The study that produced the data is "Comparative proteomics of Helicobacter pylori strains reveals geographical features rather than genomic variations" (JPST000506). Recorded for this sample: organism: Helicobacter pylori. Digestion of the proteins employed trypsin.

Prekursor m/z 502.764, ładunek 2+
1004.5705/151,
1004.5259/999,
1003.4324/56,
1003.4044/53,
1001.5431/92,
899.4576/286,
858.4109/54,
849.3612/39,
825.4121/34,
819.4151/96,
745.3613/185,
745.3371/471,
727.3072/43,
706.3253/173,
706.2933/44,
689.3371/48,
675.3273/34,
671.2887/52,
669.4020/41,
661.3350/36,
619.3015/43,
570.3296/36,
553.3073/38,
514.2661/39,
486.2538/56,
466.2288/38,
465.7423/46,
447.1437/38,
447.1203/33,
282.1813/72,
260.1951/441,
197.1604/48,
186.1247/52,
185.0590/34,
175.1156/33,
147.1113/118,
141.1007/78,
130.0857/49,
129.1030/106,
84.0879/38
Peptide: (cam)-KLSDEDIK
Assignment confidence: fair
Alternatives: K(cam)LSDEDIK [speculative]
Localization is not certain.
Neutral mass: 1003.513 Da
Annotation, assuming the first:
129.10 → y_1-H2O
130.09 → y_1-NH3
147.11 → y_1
186.12 → b_1
260.20 → y_2
282.18 → b_2-NH3
486.25 → y_4-H2O
619.30 → y_5
706.33 → y_6
745.34 → b_6
819.42 → y_7
858.41 → b_7
1004.53 → p